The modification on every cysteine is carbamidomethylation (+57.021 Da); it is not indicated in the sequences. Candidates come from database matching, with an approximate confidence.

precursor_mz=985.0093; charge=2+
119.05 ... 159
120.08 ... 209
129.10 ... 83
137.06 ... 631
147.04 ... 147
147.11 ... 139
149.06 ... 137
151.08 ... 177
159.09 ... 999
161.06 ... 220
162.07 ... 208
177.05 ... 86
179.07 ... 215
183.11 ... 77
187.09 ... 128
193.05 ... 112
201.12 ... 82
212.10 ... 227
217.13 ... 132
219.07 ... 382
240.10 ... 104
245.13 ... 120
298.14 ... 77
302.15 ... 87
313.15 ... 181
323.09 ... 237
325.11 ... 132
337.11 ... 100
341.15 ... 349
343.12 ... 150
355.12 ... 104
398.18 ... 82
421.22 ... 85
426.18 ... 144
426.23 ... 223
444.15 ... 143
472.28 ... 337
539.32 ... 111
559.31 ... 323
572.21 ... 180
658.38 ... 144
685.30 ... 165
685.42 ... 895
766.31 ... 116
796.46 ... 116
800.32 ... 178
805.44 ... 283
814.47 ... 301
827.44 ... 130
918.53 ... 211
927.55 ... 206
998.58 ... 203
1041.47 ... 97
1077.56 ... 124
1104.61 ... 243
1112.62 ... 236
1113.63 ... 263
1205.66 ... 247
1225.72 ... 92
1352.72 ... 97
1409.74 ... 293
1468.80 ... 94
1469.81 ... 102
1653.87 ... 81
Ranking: {"VTDPFGFTWIFVSPVEK": "99%"}
Modified residues: none; Elemental formula: C97H137N19O25; Precursor mass error: +0.4 ppm; Share of listed intensity explained: 33%; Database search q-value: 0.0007
Annotated peaks:
  159.09 immonium W
  472.28 y4
  559.31 y5
  1409.74 y12
  805.44 y7
  1205.66 y10
  1104.61 y9
  918.53 y8
  120.08 immonium F
  658.38 y6
  147.11 y1
  827.44 y14++
  1352.72 y11
  302.15 internal PFG
  129.10 y1-H2O
  201.12 b2
  1653.87 y14
  183.11 b2-H2O
  298.14 b3-H2O

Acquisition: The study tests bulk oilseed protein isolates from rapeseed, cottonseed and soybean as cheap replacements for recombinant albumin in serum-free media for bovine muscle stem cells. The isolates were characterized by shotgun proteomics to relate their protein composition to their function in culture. Experimental condition: organism: Brassica napus; material: rapeseed protein isolate; extract: alkaline extraction, acid precipitation, soluble at pH 7.2, ultrafiltration 3 kDa. Protein cleavage by trypsin. The fragmentation method was HCD, and the measurements were made on Orbitrap Exploris 480.